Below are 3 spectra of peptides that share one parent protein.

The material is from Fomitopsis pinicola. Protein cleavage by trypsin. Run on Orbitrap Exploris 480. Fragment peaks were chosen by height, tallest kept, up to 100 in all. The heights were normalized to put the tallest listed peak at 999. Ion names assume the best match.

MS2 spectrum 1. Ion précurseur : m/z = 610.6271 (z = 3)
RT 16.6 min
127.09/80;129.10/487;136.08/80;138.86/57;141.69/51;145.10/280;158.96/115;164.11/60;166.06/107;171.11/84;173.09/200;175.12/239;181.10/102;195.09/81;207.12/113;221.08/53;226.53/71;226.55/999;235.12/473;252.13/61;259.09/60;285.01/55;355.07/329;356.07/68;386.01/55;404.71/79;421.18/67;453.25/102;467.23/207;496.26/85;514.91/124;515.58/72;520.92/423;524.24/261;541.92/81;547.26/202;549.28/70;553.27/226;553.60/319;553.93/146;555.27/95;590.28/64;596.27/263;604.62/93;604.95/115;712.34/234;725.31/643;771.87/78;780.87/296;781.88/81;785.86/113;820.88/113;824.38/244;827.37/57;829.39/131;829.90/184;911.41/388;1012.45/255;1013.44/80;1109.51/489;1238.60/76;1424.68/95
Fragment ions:
175.12 y1+
467.23 y3+
596.27 y4+
725.31 y5+
824.38 y6+
911.41 y7+
1012.45 y8+
1109.51 y9+
555.27 y9++
712.34 y12++
780.87 y13++
520.92 y13+++
829.39 y14++
553.27 y14+++
173.09 b2+
771.87 y13-H2O++
820.88 y14-NH3++
252.13 b3-H2O+
145.10 a2+
604.62 precursor-H2O+++
604.95 precursor-NH3+++
195.09 internal HG
207.12 internal PH-CO
235.12 internal PH
259.09 internal EE
549.28 internal PHGEK
136.08 immonium Y
553.60 y14+++ iso1
829.90 y14++ iso1
Suggested sequence: ATPHGEKPTSVEEYER
Posterior probability: 99%

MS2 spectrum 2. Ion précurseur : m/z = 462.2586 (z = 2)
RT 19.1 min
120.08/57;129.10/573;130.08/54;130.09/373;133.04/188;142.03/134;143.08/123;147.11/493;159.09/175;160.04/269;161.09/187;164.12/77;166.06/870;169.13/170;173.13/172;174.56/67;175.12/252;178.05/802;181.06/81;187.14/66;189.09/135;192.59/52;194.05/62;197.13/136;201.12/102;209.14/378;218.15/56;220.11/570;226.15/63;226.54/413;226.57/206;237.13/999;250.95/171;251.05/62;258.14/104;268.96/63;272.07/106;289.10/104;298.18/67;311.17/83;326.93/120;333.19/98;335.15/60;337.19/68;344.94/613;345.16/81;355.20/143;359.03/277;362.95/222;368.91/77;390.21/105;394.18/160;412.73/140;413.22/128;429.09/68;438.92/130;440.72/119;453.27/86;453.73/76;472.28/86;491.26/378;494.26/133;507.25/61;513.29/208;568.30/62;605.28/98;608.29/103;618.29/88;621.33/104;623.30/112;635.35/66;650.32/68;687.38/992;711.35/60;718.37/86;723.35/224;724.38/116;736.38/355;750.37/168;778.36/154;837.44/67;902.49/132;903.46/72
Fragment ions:
147.11 y1+
333.19 y2+
390.21 y3+
491.26 y4+
687.38 y6+
412.73 y7++
237.13 b2+
129.10 y1-H2O+
130.09 y1-NH3+
209.14 a2+
258.14 internal VTG
345.16 internal TGW
355.20 internal PVTG
159.09 immonium W
Suggested sequence: VHPVTGWK
Posterior probability: 99%

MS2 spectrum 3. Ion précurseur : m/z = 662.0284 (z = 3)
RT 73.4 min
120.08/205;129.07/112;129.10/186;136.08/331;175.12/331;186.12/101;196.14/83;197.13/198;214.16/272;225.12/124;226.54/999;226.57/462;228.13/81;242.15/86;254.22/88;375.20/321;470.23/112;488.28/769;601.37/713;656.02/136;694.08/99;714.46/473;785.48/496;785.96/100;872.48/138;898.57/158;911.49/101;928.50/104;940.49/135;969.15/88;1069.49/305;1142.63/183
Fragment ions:
175.12 y1+
375.20 y3+
488.28 y4+
601.37 y5+
714.46 y6+
785.48 y7+
898.57 y8+
1142.63 y10+
928.50 y16++
242.15 b2+
225.12 b2-NH3+
470.23 b8-H2O++
1069.49 b9-NH3+
214.16 a2+
656.02 precursor-H2O+++
Suggested sequence: QLTDQQKDELALLIAER
Posterior probability: 99%

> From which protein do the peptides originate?
TauD/TfdA-like domain-containing protein (FOMPIDRAFT_1059637, S8FU14, Fomitopsis schrenkii).

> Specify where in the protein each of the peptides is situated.
QLTDQQKDELALLIAER (108-124), VHPVTGWK (273-280), ATPHGEKPTSVEEYER (354-369).

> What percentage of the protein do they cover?
41 of the 415 residues, or 10%.